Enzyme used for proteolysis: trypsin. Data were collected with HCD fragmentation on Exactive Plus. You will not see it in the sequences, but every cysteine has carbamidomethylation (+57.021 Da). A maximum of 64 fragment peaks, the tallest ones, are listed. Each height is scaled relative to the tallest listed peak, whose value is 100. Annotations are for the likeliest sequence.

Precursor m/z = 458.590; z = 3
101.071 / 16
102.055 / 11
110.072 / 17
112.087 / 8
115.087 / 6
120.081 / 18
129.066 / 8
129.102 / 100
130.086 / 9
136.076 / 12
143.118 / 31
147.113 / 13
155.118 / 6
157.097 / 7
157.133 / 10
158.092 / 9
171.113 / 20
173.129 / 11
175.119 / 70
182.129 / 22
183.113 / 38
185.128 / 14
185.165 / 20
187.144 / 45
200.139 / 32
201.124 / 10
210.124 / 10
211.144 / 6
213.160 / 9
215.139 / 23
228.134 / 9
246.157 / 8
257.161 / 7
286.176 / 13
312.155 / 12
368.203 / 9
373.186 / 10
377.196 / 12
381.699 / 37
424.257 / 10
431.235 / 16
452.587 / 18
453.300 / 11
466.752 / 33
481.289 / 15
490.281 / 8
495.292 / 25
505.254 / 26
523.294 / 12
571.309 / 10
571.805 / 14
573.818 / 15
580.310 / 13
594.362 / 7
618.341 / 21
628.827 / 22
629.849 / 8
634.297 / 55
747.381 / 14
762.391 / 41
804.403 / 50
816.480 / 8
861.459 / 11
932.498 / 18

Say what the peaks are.
y1 +R at 175.119, y2 +A at 246.157, y3 +M at 377.196, y4 +Q at 505.254, y5 +E at 634.297, y6 +K at 762.391, y6^2+ at 381.699, y7 +V at 861.459, y7^2+ at 431.235, y8 +A at 932.498, y8^2+ at 466.752, y9^2+ +L at 523.294, y10^2+ +T at 573.818, b2 +QV at 228.134, y1-NH3 at 158.092, y6-NH3^2+ at 373.186, b2-H2O at 210.124, b3-NH3 at 312.155, b4-H2O at 424.257, b5-H2O at 495.292, b6-H2O at 594.362, b9-H2O^2+ at 490.281, a1 at 101.071, a2 at 200.139, precursor-H2O^3+ at 452.587, internal AV-CO at 143.118, internal LA-CO at 157.133, internal AV at 171.113, internal VT-CO at 173.129, internal VT-H2O at 183.113, internal LA at 185.128, internal TL-CO at 187.144, internal VT at 201.124, internal TL at 215.139, internal TLA at 286.176, immonium E at 102.055, immonium R-NH3 at 112.087

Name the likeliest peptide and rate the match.
1. QVTLAVKEQMAR (high)

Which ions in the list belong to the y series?
y1, y2, y3, y4, y5, y6, y7, y8, y9 and y10.